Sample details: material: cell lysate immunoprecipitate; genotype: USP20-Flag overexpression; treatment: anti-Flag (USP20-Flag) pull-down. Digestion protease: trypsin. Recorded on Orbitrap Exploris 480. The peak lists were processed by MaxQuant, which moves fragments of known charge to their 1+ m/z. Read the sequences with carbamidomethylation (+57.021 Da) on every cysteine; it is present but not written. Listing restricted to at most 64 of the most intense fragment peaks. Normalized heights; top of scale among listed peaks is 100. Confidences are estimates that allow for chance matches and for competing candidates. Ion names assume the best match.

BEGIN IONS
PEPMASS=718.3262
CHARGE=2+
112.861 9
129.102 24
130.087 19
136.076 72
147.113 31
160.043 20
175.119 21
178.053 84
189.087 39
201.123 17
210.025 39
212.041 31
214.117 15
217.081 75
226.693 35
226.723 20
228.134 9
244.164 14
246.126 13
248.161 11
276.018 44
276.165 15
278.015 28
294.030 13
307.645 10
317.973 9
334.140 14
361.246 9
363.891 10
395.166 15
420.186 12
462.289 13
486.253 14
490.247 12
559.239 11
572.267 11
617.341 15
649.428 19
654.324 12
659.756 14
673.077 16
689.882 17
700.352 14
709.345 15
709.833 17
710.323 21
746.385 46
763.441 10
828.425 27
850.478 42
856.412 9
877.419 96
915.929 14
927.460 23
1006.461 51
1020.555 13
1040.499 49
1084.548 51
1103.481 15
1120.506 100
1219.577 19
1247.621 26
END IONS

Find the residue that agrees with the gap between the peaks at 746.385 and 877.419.
That is a gap of 131.034, so it matches methionine (M) (residue mass 131.040).

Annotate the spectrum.
175.119: y1
276.165: y2
617.341: y5
746.385: y6
877.419: y7
1006.461: y8
1120.506: y9
1219.577: y10
217.081: b2
559.239: b5
1103.481: y9-NH3
189.087: a2

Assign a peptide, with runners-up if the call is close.
SEVNEMENNLTR
Posterior probability: 99%

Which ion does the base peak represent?
The ion observed at m/z 1120.506 is y9. It represents the last 9 residues (NEMENNLTR), charge 1+.